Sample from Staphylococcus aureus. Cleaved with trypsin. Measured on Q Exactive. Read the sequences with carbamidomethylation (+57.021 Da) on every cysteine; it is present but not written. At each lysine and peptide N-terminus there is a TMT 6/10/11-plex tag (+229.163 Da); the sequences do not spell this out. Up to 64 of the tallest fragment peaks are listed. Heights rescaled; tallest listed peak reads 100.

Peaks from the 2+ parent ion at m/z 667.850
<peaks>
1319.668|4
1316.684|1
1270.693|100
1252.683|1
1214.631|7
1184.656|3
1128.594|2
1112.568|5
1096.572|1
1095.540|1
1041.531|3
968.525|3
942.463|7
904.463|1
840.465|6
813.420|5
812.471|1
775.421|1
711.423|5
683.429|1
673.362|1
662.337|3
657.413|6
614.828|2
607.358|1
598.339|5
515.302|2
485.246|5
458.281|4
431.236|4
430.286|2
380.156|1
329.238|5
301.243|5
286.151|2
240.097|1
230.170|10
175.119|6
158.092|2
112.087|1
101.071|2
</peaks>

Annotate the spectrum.
175.12 → y1 +R
431.24 → y3 +QQ
673.36 → y5 +IE
329.24 → b1 +V
458.28 → b2 +E
515.30 → b3 +G
662.34 → b4 +M[Oxidation]
775.42 → b5 +I
904.46 → b6 +E
158.09 → y1-NH3
286.15 → y2-NH3
813.42 → y7-CH4SO
942.46 → y8-CH4SO
598.34 → b4-CH4SO
711.42 → b5-CH4SO
840.47 → b6-CH4SO
968.53 → b7-CH4SO
301.24 → a1
430.29 → a2
101.07 → Q immonium
112.09 → R-NH3 immonium
230.17 → whole tag

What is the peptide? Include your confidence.
VEGM[Oxidation]IEQQR - high